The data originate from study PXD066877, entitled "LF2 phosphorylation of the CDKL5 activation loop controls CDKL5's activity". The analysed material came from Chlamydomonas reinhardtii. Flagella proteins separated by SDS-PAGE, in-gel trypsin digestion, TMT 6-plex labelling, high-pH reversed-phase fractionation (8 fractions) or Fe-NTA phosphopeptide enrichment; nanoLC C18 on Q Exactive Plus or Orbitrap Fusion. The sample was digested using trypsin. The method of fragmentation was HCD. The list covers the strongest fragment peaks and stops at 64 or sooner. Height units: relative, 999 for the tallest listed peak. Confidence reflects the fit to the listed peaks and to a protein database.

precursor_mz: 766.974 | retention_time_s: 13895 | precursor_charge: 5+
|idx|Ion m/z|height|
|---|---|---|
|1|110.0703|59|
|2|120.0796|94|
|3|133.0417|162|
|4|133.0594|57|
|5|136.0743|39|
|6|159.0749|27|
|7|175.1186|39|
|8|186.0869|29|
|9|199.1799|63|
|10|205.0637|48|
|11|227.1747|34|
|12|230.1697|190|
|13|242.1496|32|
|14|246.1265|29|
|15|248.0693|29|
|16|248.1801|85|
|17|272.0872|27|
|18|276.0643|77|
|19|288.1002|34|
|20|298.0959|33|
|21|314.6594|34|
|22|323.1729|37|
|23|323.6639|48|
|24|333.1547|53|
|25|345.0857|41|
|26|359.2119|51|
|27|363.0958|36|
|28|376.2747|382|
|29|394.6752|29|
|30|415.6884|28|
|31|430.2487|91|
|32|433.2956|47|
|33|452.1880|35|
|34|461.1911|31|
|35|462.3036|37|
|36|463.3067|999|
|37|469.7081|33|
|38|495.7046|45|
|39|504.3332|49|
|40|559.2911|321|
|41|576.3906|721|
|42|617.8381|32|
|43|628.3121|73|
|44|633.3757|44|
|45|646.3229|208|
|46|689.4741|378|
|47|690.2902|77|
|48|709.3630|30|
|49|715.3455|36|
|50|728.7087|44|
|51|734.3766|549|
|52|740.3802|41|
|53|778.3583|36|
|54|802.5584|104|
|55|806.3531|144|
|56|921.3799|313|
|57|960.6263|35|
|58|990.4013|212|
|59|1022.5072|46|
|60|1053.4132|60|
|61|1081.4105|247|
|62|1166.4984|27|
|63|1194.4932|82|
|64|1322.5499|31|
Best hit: [TMT6plex]-EAESC[Carbamidomethyl]DC[Carbamidomethyl]LQGFQVC[Carbamidomethyl]HSLGGGTGSGM[Oxidation]GTLLISK[TMT6plex] (prob. 90%)
Modified residues: a TMT 6/10/11-plex tag on the N-terminus, carbamidomethylation on C5, carbamidomethylation on C7, carbamidomethylation on C14, oxidation on M25 and a TMT 6/10/11-plex tag on K32
Molecular formula: C153[13C]8H262N42[15N]2O55S4
Monoisotopic mass: 3829.8149 Da
Matched intensity: 74%
Cleavages seen: 15 of 31
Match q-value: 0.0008
Source protein: Tubulin beta-1/beta-2 chain (TUBB1, P04690)
Protein positions: 123-154
Species: Chlamydomonas reinhardtii
Measured neutral mass: 3829.834 Da
Explained peaks: 376.2747 -> y1; 463.3067 -> y2; 576.3906 -> y3; 689.4741 -> y4; 802.5584 -> y5; 960.6263 -> y7; 359.2119 -> b1; 430.2487 -> b2; 559.2911 -> b3; 646.3229 -> b4; 806.3531 -> b5; 921.3799 -> b6; 1081.4105 -> b7; 1194.4932 -> b8; 1322.5499 -> b9; 628.3121 -> b4-H2O; 778.3583 -> a5; 1053.4132 -> a7; 1166.4984 -> a8; 159.0749 -> int. GT; 186.0869 -> int. QG; 199.1799 -> int. LL-CO; 205.0637 -> int. GM[Oxidation]; 227.1747 -> int. LL; 242.1496 -> int. LQ; 248.0693 -> int. SC[Carbamidomethyl]; 276.0643 -> int. C[Carbamidomethyl]D; 298.0959 -> int. C[Carbamidomethyl]H; 333.1547 -> int. QGF; 345.0857 -> int. SC[Carbamidomethyl]D-H2O; 363.0958 -> int. SC[Carbamidomethyl]D; 110.0703 -> immonium H; 120.0796 -> immonium F; 133.0417 -> immonium C(cam); 230.1697 -> whole tag